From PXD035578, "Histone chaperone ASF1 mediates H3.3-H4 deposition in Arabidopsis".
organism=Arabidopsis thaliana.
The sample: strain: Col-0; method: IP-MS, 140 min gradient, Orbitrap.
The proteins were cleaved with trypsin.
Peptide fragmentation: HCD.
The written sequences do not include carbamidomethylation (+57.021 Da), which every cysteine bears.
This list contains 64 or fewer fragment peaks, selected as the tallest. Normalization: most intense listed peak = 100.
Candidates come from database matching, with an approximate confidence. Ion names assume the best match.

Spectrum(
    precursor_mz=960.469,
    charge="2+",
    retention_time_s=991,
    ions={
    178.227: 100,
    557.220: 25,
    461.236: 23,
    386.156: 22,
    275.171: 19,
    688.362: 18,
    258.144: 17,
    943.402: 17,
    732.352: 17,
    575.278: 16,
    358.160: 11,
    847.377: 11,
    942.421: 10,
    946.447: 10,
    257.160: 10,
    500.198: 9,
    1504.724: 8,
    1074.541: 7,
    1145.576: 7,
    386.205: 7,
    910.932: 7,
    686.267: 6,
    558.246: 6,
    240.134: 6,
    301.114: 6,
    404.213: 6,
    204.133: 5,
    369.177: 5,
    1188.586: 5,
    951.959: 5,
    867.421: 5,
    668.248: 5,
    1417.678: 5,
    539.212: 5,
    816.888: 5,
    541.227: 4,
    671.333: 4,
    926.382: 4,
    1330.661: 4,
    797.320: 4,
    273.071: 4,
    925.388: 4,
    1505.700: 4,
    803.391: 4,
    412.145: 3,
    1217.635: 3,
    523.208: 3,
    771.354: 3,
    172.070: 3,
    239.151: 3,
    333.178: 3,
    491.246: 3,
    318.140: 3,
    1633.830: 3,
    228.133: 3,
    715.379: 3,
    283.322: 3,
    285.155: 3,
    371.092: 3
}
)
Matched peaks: y2 (204.133), y3 (333.178), y4 (404.213), y5 (491.246), y8 (732.352), y9 (847.377), y10 (946.447), y11 (1074.541), y12 (1145.576), y14 (1330.661), y15 (1417.678), y16 (1504.724), y18++ (816.888), y19++ (867.421), y20++ (910.932), b13 (1188.586), y4-H2O (386.205), parent-NH3++ (951.959), VDGP internal (369.177)
Call: VSTGASSNAAKVDGPSSAEGK
Confidence: almost certain, 99%
Elemental formula: C77H130N24O33
Monoisotopic mass: 1918.9232 Da
Explained intensity: 24%
Cleavages seen: 15 of 20
Precursor neutral mass: 1918.923 Da
Order not shown by the fragments: G4-A5, N8-A9, G14-S16, G20-K21